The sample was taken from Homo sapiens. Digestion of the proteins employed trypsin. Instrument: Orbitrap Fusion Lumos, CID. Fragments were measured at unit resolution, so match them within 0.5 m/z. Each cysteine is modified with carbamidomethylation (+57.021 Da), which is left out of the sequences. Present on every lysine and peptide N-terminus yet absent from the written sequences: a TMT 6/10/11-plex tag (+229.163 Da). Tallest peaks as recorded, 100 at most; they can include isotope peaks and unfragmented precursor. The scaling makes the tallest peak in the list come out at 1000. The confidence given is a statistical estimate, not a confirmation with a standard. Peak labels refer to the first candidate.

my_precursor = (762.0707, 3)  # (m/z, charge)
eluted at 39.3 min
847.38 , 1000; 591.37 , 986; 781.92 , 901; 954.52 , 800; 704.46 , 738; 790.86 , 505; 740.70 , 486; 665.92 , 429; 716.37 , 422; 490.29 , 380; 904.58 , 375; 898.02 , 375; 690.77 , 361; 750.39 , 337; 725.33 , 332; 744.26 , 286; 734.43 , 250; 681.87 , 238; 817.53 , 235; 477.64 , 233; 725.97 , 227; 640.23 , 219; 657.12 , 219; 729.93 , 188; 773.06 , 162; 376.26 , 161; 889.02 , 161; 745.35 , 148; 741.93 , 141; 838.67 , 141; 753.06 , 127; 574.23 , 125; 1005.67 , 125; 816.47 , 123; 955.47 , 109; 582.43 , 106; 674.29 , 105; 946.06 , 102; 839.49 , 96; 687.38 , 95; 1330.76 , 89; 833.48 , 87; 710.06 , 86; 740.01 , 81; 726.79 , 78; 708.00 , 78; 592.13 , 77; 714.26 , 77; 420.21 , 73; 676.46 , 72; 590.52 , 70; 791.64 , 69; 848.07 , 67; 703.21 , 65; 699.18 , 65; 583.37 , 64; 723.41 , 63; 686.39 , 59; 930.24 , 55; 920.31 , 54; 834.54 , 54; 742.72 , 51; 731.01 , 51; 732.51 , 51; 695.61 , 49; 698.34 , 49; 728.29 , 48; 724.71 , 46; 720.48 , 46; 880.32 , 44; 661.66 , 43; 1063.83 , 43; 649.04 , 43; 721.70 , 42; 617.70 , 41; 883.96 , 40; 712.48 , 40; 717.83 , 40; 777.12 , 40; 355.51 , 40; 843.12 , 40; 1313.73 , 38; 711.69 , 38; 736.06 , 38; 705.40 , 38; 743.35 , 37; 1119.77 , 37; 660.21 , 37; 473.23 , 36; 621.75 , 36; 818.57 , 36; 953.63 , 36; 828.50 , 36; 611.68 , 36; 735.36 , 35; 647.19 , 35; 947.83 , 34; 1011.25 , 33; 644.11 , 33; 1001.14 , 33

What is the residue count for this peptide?
Residues: 16.

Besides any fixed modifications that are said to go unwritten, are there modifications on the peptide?
None to report.

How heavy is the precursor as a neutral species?
That works out to 2283.190 Da: (m/z − 1.00728) × 3.

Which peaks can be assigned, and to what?
y1 +K 376.26, y2 +N 490.29, y3 +T 591.37, y4 +L 704.46, y5 +L 817.53, y6 +S 904.58, y7 +T 1005.67, y8 +N 1119.77, y10 +PN 1330.76, y10 2+ 665.92, y11 2+ +D 723.41, b3 +SQH 582.43, b6 +QED 954.52, b9 2+ +PNN 640.23, b10 2+ +T 690.77, b11 2+ +S 734.43, b12 2+ +L 790.86, b13 2+ +L 847.38, b14 2+ +T 898.02, y4-NH3 687.38, b10-H2O 2+ 681.87, b11-H2O 2+ 725.33, b12-H2O 2+ 781.92, b13-H2O 2+ 838.67, b14-H2O 2+ 889.02, b15-H2O 2+ 946.06, y10-H2O 2+ or y15 3+ 657.12, y4 isotope 705.40, y5 isotope 818.57, b6 isotope 955.47

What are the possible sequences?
{"SQHQEDPNNTSLLTNK": "almost certain, 99%"}

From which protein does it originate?
Nipped-B-like protein (NIPBL, Q6KC79), residues 2122 to 2137.

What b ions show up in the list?
b3, b6, b9, b10, b11, b12, b13 and b14.

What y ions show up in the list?
y1, y2, y3, y4, y5, y6, y7, y8, y10 and y11.

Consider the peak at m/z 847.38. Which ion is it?
The m/z 847.38 peak is b13 2+, meaning the first 13 residues (SQHQEDPNNTSLL), charge 2+.